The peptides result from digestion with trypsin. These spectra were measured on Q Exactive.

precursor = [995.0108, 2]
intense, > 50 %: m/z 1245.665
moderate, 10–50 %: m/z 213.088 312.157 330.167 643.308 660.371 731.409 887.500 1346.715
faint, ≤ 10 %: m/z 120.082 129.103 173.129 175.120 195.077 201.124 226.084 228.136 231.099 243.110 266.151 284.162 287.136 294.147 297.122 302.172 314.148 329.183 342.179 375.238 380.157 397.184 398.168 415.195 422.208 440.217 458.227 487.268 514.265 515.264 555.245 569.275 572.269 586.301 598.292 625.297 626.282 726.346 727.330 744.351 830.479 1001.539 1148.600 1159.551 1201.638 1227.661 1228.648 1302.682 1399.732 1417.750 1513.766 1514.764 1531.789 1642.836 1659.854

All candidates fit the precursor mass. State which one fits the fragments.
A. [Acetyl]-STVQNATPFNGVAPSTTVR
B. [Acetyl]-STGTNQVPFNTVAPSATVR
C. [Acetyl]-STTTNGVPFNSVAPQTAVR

A fits best. Series b and y, matched ions: 19 for A, 3 for B and 2 for C.

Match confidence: confident
Identified fragments:
120.08 Imm-F
173.13 int(TV-CO)
175.12 y(1)
201.12 int(TV)
213.09 b(2)-H2O
228.14 int(VQ)
231.10 b(2)
243.11 int(QN)
287.14 int(NAT)
302.17 a(3)
312.16 b(3)-H2O
314.15 int(QNA)
329.18 int(TVQ)
330.17 b(3)
342.18 int(VQN)
375.24 y(3)
415.20 int(QNAT)
440.22 b(4)-H2O
458.23 b(4)
515.26 int(PFNGV)
555.25 b(5)-NH3
572.27 b(5)
586.30 int(PFNGVA)
625.30 b(6)-H2O
626.28 b(6)-NH3
643.31 b(6)
660.37 y(6)
726.35 b(7)-H2O
727.33 b(7)-NH3
731.41 y(7)
744.35 b(7)
830.48 y(8)
887.50 y(9)
1001.54 y(10)
1159.55 b(11)
1227.66 y(12)-H2O
1228.65 y(12)-NH3
1245.67 y(12)
1346.72 y(13)
1399.73 y(14)-H2O
1417.75 y(14)
1514.76 y(15)-NH3
1531.79 y(15)
1642.84 y(16)-NH3
1659.85 y(16)